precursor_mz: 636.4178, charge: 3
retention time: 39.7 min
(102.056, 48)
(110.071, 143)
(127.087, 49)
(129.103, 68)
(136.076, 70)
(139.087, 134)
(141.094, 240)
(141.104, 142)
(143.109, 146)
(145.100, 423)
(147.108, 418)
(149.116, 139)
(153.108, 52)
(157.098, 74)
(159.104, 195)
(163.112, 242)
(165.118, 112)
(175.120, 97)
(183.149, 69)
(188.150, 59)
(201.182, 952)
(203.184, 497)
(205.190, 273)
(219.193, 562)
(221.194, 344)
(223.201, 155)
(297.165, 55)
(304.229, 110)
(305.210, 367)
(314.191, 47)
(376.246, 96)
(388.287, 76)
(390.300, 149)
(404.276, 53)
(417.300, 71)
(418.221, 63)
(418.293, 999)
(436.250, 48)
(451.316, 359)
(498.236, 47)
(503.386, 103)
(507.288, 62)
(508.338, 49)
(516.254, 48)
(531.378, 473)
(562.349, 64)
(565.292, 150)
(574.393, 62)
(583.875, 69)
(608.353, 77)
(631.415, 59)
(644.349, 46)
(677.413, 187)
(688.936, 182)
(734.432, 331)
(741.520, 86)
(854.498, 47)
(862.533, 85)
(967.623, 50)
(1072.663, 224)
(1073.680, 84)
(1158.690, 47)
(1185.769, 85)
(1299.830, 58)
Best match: [+304.2054]-LLPLK[+304.2054]GPEK[+304.2054], probability 99%
Elemental formula: C68[13C]21H155N20[15N]3O21
Calculated mass: 1906.2383 Da
Explained intensity: 32%
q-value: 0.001
Precursor neutral mass: 1906.232 Da
Residues the ladder does not order: P3-L4, P7-E8
Identified fragments:
- 102.056: Imm-E
- 305.210: whole tag
- 390.300: a1
- 418.293: b1
- 451.316: y1
- 503.386: a2
- 531.378: b2
- 562.349: y2-H2O
- 583.875: y5++
- 631.415: y6-H2O++
- 677.413: y3
- 688.936: y7++
- 734.432: y4
- 741.520: b4

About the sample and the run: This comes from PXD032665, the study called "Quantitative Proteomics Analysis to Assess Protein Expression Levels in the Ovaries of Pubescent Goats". Taxon: Capra hircus. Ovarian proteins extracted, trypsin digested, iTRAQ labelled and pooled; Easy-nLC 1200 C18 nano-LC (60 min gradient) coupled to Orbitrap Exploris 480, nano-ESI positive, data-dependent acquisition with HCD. Conditions of this sample: strain: Anhui white goat; material: ovary; itraq mix: prepubertal and pubertal ovaries. Proteins were digested with trypsin.